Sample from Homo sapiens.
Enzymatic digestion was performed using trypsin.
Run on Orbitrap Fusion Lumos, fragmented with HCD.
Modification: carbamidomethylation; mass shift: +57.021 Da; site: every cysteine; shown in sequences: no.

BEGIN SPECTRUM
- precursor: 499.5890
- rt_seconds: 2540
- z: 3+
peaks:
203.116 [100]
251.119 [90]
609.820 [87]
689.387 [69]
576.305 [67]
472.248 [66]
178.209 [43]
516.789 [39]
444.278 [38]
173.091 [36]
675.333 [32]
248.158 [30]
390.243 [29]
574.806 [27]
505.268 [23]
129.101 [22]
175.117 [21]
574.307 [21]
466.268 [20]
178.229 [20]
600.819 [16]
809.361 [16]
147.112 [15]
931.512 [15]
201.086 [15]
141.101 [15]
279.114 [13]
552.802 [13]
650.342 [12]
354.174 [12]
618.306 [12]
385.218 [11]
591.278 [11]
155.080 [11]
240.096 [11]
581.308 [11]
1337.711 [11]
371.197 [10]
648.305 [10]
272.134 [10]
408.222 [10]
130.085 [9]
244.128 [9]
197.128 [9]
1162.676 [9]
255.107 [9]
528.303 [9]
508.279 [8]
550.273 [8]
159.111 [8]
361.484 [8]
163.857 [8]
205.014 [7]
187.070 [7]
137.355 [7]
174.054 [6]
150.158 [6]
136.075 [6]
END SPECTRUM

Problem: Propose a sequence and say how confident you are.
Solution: FMADTK[GG]IADSKR, 0.99

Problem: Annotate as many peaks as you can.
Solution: a2 at 251.119 | y10²⁺ at 609.820 | y6 at 689.387 | y5 at 576.305 | y8²⁺ at 516.789 | y11²⁺ at 675.333 | y3 at 390.243 | y9²⁺+i at 574.806 | y4 at 505.268 | y1 at 175.117 | y9²⁺ at 574.307 | y7²⁺ at 466.268 | y10-H2O²⁺ at 600.819 | b2 at 279.114 | y8-NH3²⁺ at 508.279 | int AD at 187.070

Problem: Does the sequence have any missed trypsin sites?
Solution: Cleavage was missed after K11, for a total of 1.

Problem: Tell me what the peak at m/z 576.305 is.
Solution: m/z 576.305 is identified as y5, representing the last 5 residues (ADSKR), charge 1+.

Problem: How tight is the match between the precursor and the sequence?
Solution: m/z calculated: 499.5890. Resulting error: -0.1 ppm.

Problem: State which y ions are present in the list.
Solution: y1, y3, y4, y5, y6, y7, y8, y9, y10 and y11.